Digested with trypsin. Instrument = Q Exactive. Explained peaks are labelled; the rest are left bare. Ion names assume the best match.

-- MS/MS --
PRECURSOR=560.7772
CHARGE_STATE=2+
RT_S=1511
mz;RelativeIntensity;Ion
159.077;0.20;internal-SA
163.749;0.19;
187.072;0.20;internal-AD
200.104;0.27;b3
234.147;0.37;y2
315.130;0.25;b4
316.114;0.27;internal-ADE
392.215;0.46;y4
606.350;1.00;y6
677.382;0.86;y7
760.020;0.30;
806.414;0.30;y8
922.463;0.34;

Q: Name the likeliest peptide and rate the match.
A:
#1 AGADEATISASK (0.99)

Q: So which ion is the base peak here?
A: Ion y6 is the peak at m/z 606.350: the last 6 residues (TISASK), charge 1+.

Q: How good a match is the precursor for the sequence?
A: The calculated value is m/z 560.7777, and the resulting error is -0.8 ppm.

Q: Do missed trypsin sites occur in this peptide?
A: Zero.